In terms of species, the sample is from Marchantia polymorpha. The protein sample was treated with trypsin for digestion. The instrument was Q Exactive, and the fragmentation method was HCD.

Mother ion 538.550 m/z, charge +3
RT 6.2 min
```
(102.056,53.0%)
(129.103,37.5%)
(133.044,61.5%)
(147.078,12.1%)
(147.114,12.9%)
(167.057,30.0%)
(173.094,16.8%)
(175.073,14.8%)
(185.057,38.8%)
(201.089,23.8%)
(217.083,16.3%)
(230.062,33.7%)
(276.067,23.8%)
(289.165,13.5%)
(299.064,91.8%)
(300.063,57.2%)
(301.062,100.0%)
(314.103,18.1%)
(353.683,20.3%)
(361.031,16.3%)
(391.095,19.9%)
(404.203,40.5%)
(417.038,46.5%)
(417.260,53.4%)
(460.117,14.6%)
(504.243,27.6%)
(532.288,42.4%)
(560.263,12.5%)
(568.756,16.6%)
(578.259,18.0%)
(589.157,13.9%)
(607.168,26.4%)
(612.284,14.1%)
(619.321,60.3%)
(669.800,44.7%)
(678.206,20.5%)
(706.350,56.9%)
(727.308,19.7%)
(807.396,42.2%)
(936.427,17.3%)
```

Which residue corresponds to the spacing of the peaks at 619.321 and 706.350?
The residue matching the gap of 87.029 is serine (S), residue mass 87.032.

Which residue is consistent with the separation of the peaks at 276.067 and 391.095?
The separation is 115.028, consistent with aspartate (D) at residue mass 115.027.

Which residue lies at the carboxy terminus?
K = lysine.

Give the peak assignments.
[(102.06, "E immonium"), (129.10, "y1-H2O"), (133.04, "a1"), (147.08, "SS-CO internal"), (147.11, "y1"), (173.09, "EA-CO internal"), (175.07, "SS internal"), (201.09, "EA internal"), (217.08, "SE internal"), (276.07, "b2"), (353.68, "y7++"), (391.10, "b3"), (404.20, "y8++"), (417.26, "y4"), (460.12, "b4-H2O"), (504.24, "y10++"), (532.29, "y5"), (568.76, "y11++"), (589.16, "b5-H2O"), (607.17, "b5"), (612.28, "y12++"), (619.32, "y6"), (669.80, "y13++"), (678.21, "b6"), (706.35, "y7"), (727.31, "y14++"), (807.40, "y8"), (936.43, "y9")]

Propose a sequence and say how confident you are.
1. C(+57.02)DDSEAETSSDGGRK (0.99)